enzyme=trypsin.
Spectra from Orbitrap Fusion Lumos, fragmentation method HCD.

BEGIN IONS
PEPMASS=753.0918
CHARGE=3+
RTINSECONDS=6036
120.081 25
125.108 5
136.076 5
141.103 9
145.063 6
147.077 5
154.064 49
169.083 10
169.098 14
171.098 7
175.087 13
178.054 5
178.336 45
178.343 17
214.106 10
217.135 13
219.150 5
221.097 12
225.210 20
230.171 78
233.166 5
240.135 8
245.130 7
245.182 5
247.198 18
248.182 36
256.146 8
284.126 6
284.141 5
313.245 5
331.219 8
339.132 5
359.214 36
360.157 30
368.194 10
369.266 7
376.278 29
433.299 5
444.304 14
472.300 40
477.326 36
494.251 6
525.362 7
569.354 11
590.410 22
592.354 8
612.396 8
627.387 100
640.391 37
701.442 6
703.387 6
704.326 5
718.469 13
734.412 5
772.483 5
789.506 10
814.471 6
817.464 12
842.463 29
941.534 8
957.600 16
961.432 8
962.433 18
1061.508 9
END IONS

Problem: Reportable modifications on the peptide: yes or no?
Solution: Yes, the peptide carries a TMT 6/10/11-plex tag on the N-terminus, oxidation on W5 and a TMT 6/10/11-plex tag on K16.

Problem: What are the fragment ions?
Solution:
376.278 y1 +K[TMT6plex]
477.326 y2 +T
590.410 y3 +I
718.469 y4 +Q
789.506 y5 +A
957.600 y7 +PA
359.214 b1 +[TMT6plex]-E
472.300 b2 +I
569.354 b3 +P
640.391 b4 +A
842.463 b5 +W[Oxidation]
941.534 b6 +V
701.442 y4-NH3
772.483 y5-NH3
331.219 a1
444.304 a2
612.396 a4
814.471 a5
240.135 internal PAA
284.126 internal DPA
360.157 internal PFD
368.194 internal PAAQ
120.081 imm(F)
230.171 cleaved tag

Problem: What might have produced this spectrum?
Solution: [TMT6plex]-EIPAW[Oxidation]VPFDPAAQITK[TMT6plex], very likely, 90%

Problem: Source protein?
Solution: Zinc-alpha-2-glycoprotein (AZGP1, P25311, Homo sapiens), residues 150 to 165.

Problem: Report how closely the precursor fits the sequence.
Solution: The deviation from the calculated m/z of 753.0926 is -1.1 ppm.